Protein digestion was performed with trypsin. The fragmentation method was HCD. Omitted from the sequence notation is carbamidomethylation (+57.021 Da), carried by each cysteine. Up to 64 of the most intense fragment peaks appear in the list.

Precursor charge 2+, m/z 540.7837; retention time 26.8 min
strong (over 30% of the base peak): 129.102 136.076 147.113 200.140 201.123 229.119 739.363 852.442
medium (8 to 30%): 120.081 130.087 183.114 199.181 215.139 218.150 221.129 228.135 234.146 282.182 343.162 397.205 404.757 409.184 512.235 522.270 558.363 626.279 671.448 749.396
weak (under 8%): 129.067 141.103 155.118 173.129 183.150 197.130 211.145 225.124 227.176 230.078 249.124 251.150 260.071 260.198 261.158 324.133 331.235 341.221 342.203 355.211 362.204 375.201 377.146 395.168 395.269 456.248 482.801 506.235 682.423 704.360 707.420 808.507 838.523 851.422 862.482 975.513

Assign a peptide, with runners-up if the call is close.
DLILNDYSK
ID confidence: near certain, 99%

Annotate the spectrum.
a2 at 201.123; y6 at 739.363; y7 at 852.442; b2 at 229.119; y1-18 at 129.102; y1 at 147.113; internal LN-28 at 200.140; imm. Y at 136.076; y5 at 626.279; y1-17 at 130.087; internal LN at 228.135; internal LI-28 at 199.181; internal LND at 343.162; y3 at 397.205; y2 at 234.146; y4 at 512.235; internal ILN at 341.221; internal LI at 227.176; b3 at 342.203; internal ND at 230.078; internal ILND at 456.248
Probably mixed in: DGVHIINLAK (2+, m/z 540.32): y2 at 218.150; y3 at 331.235; b4 at 409.184; b5 at 522.270; y5 at 558.363; y6 at 671.448; b7 at 749.396; y7 at 808.507; b8 at 862.482